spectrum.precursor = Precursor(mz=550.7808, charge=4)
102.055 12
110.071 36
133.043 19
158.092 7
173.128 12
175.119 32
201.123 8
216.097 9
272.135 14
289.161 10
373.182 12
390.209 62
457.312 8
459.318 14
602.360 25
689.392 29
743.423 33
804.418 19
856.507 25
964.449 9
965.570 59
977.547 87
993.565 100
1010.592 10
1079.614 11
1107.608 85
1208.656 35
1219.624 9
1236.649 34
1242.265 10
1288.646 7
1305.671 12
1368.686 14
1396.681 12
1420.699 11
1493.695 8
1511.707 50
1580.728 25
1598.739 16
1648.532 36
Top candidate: (+229.16)-DRLEIHNEC(+57.02)DSLVTNR (99%)
Calculated monoisotopic mass: 2199.0905 Da
Mass error: +1.6 ppm
Share of listed intensity explained: 81%
Bonds covered: 11 of 15
From protein: Perlecan-like protein (NEMVEDRAFT_v1g213715, A7SKK7)
Protein's organism: Nematostella vectensis
Stretches of unproven order: D1-E4, L12-V13
Ion assignments: [(102.055, "imm. E"), (110.071, "imm. H"), (133.043, "imm. C(cam)"), (158.092, "y1-NH3"), (173.128, "int SL-CO"), (175.119, "y1"), (201.123, "int SL"), (216.097, "int TN"), (272.135, "y2-NH3"), (289.161, "y2"), (373.182, "y3-NH3"), (390.209, "y3"), (602.360, "y5"), (689.392, "y6"), (743.423, "b4"), (804.418, "y7"), (856.507, "b5"), (964.449, "y8"), (965.570, "a6"), (993.565, "b6"), (1079.614, "a7"), (1107.608, "b7"), (1208.656, "a8"), (1219.624, "b8-NH3"), (1236.649, "b8"), (1368.686, "a9"), (1396.681, "b9"), (1493.695, "b10-H2O"), (1511.707, "b10"), (1580.728, "b11-H2O"), (1598.739, "b11")]

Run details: Biological source: Nematostella vectensis. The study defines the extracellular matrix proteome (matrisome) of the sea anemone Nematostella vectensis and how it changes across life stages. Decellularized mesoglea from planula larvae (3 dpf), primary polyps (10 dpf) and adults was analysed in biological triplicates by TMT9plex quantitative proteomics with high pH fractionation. Recorded for this sample: material: decellularized mesoglea (extracellular matrix). Proteins were digested with trypsin. Acquisition instrument: Q Exactive.